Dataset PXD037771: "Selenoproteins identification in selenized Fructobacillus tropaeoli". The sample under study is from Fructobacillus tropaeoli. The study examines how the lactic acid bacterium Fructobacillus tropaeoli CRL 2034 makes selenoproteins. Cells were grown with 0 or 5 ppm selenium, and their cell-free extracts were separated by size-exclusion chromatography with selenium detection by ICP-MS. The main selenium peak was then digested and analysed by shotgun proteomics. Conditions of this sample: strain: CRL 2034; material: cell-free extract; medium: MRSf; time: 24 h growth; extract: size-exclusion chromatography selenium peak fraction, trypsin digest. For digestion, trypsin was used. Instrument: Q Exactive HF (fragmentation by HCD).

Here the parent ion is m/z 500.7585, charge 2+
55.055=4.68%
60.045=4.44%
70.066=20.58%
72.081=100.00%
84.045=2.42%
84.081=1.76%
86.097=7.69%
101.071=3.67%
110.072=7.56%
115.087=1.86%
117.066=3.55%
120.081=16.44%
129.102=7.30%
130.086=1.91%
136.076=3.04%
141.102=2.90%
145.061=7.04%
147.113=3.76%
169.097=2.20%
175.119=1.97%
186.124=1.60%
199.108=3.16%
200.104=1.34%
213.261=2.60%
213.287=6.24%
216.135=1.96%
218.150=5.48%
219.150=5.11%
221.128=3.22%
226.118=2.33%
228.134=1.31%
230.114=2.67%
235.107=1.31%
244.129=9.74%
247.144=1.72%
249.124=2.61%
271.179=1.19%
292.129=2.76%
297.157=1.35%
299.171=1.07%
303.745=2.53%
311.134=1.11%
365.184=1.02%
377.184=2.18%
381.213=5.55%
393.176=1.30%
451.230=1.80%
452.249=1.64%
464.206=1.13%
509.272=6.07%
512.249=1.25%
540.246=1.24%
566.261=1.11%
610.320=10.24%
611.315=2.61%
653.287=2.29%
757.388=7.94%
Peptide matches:
1. SGVFTGAYAK: firm, 99%
Mods: none
Molecular formula: C46H69N11O14
Theoretical neutral mass: 999.5025 Da
Explained intensity: 71%
Bonds covered: 8 of 9
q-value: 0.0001
From protein: Leucine--tRNA ligase (leuS, A0ABN9YPF6)
Position in protein: 305-314
Neutral mass: 999.502 Da
Order not fixed by the main ion series: S1-G2
Annotation:
- y1, 147.113
- y2, 218.150
- y3, 381.213
- y4, 452.249
- y5, 509.272
- y6, 610.320
- y7, 757.388
- b2, 145.061
- b3, 244.129
- y1-H2O, 129.102
- y1-NH3, 130.086
- b3-H2O, 226.118
- a1, 60.045
- a2, 117.066
- a3, 216.135
- internal-VF-CO, 219.150
- internal-FT-CO, 221.128
- internal-TGA, 230.114
- internal-AY, 235.107
- internal-VF, 247.144
- internal-FT, 249.124
- internal-GAY, 292.129
- internal-FTGA, 377.184
- internal-TGAY, 393.176
- immonium V, 72.081
- immonium K-NH3, 84.081
- immonium F, 120.081
- immonium Y, 136.076